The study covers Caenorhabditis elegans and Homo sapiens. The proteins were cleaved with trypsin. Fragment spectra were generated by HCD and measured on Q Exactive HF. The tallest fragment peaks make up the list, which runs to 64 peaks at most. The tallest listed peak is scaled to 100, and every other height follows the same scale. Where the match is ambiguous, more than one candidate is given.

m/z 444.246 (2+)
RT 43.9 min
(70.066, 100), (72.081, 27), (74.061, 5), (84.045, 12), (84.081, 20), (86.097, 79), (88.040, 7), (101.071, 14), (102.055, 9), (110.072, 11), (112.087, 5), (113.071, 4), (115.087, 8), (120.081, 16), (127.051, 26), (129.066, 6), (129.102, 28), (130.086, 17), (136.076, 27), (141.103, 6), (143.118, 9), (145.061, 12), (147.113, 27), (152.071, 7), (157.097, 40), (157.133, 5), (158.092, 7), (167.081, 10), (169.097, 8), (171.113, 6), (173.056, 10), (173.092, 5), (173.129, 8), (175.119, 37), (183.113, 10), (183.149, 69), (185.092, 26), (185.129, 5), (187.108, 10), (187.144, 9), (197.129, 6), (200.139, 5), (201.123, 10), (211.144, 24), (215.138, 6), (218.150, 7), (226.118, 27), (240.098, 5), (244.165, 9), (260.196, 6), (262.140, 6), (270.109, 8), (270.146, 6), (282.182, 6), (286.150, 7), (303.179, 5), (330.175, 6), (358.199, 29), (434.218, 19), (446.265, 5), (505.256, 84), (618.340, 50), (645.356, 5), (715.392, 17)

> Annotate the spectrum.
147.113 y1 +K, 434.218 y4 +GET, 505.256 y5 +A, 618.340 y6 +I, 715.392 y7 +P, 358.199 y7²⁺, 173.092 b2 +TA, 270.146 b3 +P, 129.102 y1-H2O, 130.086 y1-NH3, 74.061 a1, 70.066 imm. P, 84.045 imm. E-H2O, 84.081 imm. K-NH3, 86.097 imm. L/I, 102.055 imm. E

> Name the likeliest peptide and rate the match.
TAPIAGETK 98%

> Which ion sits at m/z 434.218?
The ion at m/z 434.218 is y4, corresponding to the last 4 residues (GETK), charge 1+.

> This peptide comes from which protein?
Nucleolar GTP-binding protein 2 (ngp-1, Q9XXN4, Caenorhabditis elegans), residues 353 to 361.

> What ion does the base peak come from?
That's imm. P at m/z 70.066, in other words the immonium ion of proline.

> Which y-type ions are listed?
y1, y4, y5, y6 and y7.